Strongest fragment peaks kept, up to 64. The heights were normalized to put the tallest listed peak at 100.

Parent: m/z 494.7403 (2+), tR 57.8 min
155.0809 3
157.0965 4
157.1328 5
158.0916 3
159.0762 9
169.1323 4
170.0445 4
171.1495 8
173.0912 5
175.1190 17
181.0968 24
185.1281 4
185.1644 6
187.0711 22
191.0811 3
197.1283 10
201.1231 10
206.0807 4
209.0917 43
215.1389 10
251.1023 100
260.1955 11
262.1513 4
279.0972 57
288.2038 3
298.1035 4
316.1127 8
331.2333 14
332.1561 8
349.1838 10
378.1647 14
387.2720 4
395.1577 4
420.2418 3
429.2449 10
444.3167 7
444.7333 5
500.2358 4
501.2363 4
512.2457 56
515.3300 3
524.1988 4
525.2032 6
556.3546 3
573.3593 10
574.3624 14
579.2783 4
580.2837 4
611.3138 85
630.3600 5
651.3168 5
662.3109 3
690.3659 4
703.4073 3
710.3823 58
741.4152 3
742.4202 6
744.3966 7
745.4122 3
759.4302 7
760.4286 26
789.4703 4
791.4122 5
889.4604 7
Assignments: 175.1190 is y1 +R, 262.1513 is y2 +S, 349.1838 is y3 +S, 512.2457 is y4 +Y, 611.3138 is y5 +V, 710.3823 is y6 +V, 279.0972 is b2 +DY, 378.1647 is b3 +V, 158.0916 is y1-NH3, 332.1561 is y3-NH3, 251.1023 is a2
Suggested sequence: DYVVYSSR [high]
Modified residues: none
Elemental formula: C44H65N11O15
Calculated mass: 987.4662 Da
Precursor mass error: -0.1 ppm
Intensity explained: 51%
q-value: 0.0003
From protein: FAD dependent oxidoreductase domain-containing protein (aq_707, O66924)

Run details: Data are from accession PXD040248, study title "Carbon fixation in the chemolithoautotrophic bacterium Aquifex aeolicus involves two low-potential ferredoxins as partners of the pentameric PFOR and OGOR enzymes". The sample was sourced from Aquifex aeolicus. The sample: strain: VF5; material: cells; medium: SME mineral medium with thiosulfate under H2/CO2; time: late exponential phase; extract: total protein extract (5% SDS), S-Trap digestion. Proteins were subjected to digestion with trypsin. Acquisition: HCD on Q Exactive.